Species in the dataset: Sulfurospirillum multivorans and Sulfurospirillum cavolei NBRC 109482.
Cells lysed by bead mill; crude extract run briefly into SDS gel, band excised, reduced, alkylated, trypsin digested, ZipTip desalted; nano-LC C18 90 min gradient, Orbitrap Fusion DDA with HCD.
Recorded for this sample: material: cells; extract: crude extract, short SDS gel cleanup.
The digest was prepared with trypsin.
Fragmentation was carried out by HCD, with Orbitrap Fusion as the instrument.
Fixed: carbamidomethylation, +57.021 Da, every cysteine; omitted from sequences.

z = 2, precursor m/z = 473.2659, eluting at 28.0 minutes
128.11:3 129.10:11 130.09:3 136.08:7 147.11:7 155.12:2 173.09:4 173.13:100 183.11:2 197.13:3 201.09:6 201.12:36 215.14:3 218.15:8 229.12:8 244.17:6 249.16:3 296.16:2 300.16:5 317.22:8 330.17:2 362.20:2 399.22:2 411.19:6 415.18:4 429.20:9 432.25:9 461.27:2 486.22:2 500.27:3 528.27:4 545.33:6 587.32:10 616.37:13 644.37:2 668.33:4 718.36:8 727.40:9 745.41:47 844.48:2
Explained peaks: {"y1-H2O": 129.10, "y1-NH3": 130.09, "y1": 147.11, "int. EA-CO": 173.09, "a2": 173.13, "b2-H2O": 183.11, "int. EA": 201.09, "b2": 201.12, "y2": 218.15, "int. VE": 229.12, "int. VEA": 300.16, "y3": 317.22, "b3": 330.17, "int. AIDV": 399.22, "int. EAID": 429.20, "y4": 432.25, "y5": 545.33, "y6": 616.37, "y7-H2O": 727.40, "y7": 745.41, "y8": 844.48}
Plausible peptides:
1. TVEAIDVAK [99%]
Share of listed intensity explained: 80% | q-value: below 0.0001 | Source protein: NAD(P)H oxidoreductase YrkL-like (SMUL_2606, A0AA86AQ60) | Protein positions: 43-51